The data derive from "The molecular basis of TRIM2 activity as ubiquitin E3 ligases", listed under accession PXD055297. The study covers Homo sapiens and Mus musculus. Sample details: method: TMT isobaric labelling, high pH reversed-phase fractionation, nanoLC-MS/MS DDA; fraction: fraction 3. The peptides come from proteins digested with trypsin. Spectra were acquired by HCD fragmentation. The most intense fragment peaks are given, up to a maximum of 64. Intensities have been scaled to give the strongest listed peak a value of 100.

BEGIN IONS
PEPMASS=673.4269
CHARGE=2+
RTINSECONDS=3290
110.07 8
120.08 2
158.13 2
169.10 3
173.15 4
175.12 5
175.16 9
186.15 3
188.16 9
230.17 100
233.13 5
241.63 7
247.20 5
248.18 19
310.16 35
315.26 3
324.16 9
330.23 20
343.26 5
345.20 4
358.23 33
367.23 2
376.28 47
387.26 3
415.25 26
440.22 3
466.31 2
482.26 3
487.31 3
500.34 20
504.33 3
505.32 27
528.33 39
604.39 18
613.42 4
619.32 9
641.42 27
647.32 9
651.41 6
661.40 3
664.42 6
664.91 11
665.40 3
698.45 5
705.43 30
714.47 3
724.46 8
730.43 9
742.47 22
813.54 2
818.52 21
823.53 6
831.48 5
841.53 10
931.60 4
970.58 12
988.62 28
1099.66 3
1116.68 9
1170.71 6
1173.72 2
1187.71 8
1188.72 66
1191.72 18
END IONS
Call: [TMT6plex]-QGLLSLQ[Deamidated]K[TMT6plex] [0.99]
Calculated monoisotopic mass: 1344.8382 Da
Intensity explained: 57%
Order not shown by the fragments: S5-L6
Fragment matches: 230.17 -> cleaved tag | 376.28 -> y1 | 528.33 -> b3 | 358.23 -> b1 | 705.43 -> y4 | 988.62 -> y7 | 641.42 -> b4 | 505.32 -> y2 | 415.25 -> b2 | 818.52 -> y5 | 500.34 -> a3 | 330.23 -> a1 | 970.58 -> b7 | 664.91 -> precursor-NH3²⁺ | 841.53 -> b6 | 664.42 -> precursor-H2O²⁺ | 823.53 -> b6-H2O | 613.42 -> a4 | 931.60 -> y6 | 487.31 -> y2-H2O | 387.26 -> a2 | 813.54 -> a6 | 466.31 -> y6²⁺